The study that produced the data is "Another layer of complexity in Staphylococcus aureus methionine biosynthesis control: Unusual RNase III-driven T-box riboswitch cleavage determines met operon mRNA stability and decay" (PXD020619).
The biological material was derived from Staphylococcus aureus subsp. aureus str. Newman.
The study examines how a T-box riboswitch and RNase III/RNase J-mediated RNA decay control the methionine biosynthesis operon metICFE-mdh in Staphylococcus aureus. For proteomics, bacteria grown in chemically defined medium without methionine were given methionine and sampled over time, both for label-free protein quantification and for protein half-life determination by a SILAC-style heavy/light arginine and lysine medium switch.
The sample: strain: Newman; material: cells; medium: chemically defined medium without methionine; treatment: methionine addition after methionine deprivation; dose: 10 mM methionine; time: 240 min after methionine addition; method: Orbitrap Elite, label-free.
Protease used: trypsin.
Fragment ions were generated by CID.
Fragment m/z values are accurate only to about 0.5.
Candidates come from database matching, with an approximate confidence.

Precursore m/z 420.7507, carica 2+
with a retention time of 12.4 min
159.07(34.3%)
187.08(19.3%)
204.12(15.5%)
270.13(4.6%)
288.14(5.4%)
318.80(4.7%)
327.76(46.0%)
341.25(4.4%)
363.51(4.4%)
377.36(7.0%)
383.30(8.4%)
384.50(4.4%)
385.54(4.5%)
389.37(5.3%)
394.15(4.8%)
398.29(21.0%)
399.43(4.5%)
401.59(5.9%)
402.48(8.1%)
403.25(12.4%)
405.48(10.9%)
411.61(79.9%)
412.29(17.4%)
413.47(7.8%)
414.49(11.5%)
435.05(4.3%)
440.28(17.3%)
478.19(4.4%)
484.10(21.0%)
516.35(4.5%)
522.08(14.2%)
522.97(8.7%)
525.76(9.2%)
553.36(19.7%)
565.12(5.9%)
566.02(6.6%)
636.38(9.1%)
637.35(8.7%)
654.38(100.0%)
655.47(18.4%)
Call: SVTLVHK[Carbamidomethyl] (low) / SVTLVH[Carbamidomethyl]K (very low)
The doubt is over which residue is modified.
Ion assignments, taking the likeliest candidate: a2 at 159.07 | b2 at 187.08 | y1 at 204.12 | b3-H2O at 270.13 | b3 at 288.14 | y5++ at 327.76 | y2 at 341.25 | y6++ at 377.36 | b4-H2O at 383.30 | p-H2O++ at 411.61 | y3 at 440.28 | y4 at 553.36 | y5-H2O at 636.38 | y5 at 654.38 | y5 iso1 at 655.47